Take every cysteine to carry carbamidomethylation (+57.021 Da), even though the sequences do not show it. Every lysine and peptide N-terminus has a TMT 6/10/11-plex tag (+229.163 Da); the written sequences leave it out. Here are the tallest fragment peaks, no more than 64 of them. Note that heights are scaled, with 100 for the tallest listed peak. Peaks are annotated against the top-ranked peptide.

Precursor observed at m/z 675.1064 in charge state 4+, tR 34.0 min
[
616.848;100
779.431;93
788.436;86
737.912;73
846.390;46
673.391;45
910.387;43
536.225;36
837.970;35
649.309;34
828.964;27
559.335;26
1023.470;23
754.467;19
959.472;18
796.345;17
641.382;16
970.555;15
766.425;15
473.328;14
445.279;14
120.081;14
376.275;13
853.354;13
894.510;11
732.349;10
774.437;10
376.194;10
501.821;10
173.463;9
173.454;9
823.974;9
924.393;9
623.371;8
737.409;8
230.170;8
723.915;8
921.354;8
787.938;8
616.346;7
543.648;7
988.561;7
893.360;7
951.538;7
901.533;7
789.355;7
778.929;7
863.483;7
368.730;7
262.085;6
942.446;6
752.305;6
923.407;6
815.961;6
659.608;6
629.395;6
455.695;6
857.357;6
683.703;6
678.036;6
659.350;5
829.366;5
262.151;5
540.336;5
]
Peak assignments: 262.151 [y2+ +SR], 376.194 [y3+ +N], 536.225 [y4+ +C], 649.309 [y5+ +L], 796.345 [y6+ +M(ox)], 910.387 [y7+ +N], 455.695 [y7++], 1023.470 [y8+ +I], 445.279 [b4++], 501.821 [b5++ +I], 559.335 [b6++ +D], 616.848 [b7++ +D], 673.391 [b8++ +I], 737.912 [b9++ +E], 788.436 [b10++ +T], 837.970 [b11++ +V], 894.510 [b12++ +I], 951.538 [b13++ +N], 732.349 [y6-CH4SO+], 846.390 [y7-CH4SO+], 893.360 [y7-NH3+], 959.472 [y8-CH4SO+], 779.431 [b10-H2O++], 828.964 [b11-H2O++], 262.085 [int. NM(ox)], 230.170 [whole tag]
Putative peptide: TSNKIDDIETVINM(ox)LCNSR (0.99)
PTMs: oxidation on M14; Formula: C106[13C]8H195N29[15N]2O39S2; Bond coverage: 14 of 18; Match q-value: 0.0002; Protein match: Sperm equatorial segment protein 1 (SPESP1, Q6UW49); Protein's organism: Homo sapiens; Precursor neutral mass: 2696.396 Da; Order taken from the database: T1-K4, S18-R19
Likely interfering peptide: NPVTIFSLATNEM(ox)WR [z=3] - 540.336 [b3+], 641.382 [b4+], 754.467 [b5+], 901.533 [b6+], 923.407 [y7+], 988.561 [b7+]

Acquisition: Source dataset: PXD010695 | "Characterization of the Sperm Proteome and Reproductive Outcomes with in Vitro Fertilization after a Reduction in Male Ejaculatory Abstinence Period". The biological material was derived from Homo sapiens. Recorded for this sample: material: sperm from semen; clinical group: normal. Proteolysis: trypsin. MS/MS on Orbitrap Fusion, fragmentation by HCD.